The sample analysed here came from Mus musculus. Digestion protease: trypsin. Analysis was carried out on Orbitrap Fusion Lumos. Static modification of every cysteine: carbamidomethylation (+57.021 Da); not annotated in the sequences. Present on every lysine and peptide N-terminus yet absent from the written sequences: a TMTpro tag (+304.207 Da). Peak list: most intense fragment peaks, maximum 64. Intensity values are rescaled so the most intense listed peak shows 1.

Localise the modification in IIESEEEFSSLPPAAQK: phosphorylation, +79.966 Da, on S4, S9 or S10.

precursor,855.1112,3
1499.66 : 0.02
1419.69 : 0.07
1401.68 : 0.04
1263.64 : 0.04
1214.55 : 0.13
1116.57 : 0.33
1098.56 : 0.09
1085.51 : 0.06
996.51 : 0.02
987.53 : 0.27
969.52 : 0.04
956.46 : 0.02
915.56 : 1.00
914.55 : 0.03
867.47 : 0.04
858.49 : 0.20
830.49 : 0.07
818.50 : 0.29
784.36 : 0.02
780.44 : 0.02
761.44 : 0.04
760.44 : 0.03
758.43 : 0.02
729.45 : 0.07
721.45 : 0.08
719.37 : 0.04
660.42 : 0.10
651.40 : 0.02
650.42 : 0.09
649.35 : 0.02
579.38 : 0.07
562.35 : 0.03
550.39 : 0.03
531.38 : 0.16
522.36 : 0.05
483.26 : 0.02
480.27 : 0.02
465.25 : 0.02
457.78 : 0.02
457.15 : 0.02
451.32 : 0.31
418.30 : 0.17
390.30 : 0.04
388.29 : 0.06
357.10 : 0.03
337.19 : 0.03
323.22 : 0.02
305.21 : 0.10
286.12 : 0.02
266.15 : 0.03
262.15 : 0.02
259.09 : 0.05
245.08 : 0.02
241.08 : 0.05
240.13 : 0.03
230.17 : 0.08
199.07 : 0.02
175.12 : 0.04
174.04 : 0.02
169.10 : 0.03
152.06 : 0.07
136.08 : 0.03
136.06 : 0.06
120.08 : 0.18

IIES[Phospho]EEEFSSLPPAAQK, modified at S4. b5 at 956.46, b6 at 1085.51 and b7 at 1214.55 can be explained by S4 but not by S9. Ion(s) b5 at 956.46, b6 at 1085.51 and b7 at 1214.55: match for S4, no match for S10.

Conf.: 99%
Ion assignments: {"y6": 915.56, "b7-H3PO4": 1116.57, "y1": 451.32, "y5": 818.50, "b6-H3PO4": 987.53, "b5-H3PO4": 858.49, "imm. F": 120.08, "b1": 418.30, "b2": 531.38, "b7": 1214.55, "intact tag": 305.21, "b3": 660.42, "y3": 650.42, "y4": 721.45, "y2": 579.38, "b4-H3PO4": 729.45, "b6": 1085.51, "int EE-H2O": 241.08, "int EE": 259.09, "b8-H3PO4": 1263.64, "a1": 390.30, "int PPAA": 337.19, "int PPA": 266.15, "int PA": 169.10, "int PAA": 240.13, "y2-NH3": 562.35, "b5": 956.46, "int PPAAQ": 465.25}